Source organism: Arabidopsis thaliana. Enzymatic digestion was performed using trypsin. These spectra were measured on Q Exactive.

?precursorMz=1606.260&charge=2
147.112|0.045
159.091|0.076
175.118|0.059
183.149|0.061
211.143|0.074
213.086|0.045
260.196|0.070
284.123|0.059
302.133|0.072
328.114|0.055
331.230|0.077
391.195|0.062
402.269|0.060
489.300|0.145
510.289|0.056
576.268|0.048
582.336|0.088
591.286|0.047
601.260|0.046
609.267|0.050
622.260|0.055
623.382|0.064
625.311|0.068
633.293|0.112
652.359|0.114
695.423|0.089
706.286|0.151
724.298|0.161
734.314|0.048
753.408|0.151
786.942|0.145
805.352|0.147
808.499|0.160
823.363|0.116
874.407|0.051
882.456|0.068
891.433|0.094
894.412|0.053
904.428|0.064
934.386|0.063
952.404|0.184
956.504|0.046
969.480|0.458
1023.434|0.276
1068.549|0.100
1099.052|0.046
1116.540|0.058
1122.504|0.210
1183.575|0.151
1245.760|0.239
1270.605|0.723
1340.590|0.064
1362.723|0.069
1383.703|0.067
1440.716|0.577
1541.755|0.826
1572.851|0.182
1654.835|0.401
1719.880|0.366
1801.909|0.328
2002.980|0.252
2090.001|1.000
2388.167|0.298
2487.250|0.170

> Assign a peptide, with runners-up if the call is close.
AETMAGYVEAVSNSFITGISDVSETYSAAIK [very likely]

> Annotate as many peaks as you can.
147.112: y1, 260.196: y2, 284.123: b3-H2O, 302.133: b3, 331.230: y3, 391.195: int(AGYV), 402.269: y4, 489.300: y5, 652.359: y6, 706.286: b7-H2O, 724.298: b7, 753.408: y7, 805.352: b8-H2O, 823.363: b8, 882.456: y8, 934.386: b9-H2O, 952.404: b9, 969.480: y9, 1023.434: b10, 1068.549: y10, 1122.504: b11, 1183.575: y11, 1270.605: y12, 1383.703: y13, 1440.716: y14, 1541.755: y15, 1654.835: y16, 1801.909: y17, 2002.980: y19, 2090.001: y20

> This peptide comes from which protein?
Uncharacterized protein At2g15860 (Q9XIL7), residues 451 to 481; the same sequence is also encoded elsewhere (other genes: 2).

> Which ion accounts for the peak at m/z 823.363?
Ion b8 is the peak at m/z 823.363: the first 8 residues (AETMAGYV), charge 1+.

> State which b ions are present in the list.
b3, b7, b8, b9, b10 and b11.